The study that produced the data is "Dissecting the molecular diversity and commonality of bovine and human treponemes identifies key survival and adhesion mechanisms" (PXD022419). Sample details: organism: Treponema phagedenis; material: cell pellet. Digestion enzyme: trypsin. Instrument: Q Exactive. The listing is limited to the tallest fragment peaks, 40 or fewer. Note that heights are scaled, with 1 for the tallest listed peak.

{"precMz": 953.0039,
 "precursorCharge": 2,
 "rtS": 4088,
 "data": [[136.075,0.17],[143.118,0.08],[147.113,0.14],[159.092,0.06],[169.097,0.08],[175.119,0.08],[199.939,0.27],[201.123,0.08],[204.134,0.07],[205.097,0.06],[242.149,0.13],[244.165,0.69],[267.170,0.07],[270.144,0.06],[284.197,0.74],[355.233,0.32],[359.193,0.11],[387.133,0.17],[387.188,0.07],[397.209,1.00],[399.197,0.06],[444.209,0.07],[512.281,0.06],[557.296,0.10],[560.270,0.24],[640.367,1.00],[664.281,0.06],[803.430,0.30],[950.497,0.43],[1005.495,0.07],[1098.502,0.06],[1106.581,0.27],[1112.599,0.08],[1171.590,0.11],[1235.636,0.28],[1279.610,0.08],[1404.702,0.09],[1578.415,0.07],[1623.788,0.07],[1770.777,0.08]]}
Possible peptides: {"(ac)-IKASDIEGVFYPAIDPK": 0.45, "IK(ac)ASDIEGVFYPAIDPK": 0.45}
From protein: Pyruvate, phosphate dikinase (ppdK, A0A0B7GVS2)
Location: 383-399
Measured neutral mass: 1903.993 Da
Explained peaks (top candidate):
  397.209 int(PAID)
  640.367 y(6)
  284.197 b(2)
  244.165 y(2)
  950.497 y(8)
  355.233 b(3)
  803.430 y(7)
  1235.636 y(11)
  1106.581 y(10)
  136.075 imm. Y
  147.113 y(1)
  359.193 y(3)
  557.296 b(5)
  169.097 int(PA)
  267.170 b(2)-NH3
  387.188 int(ASDI)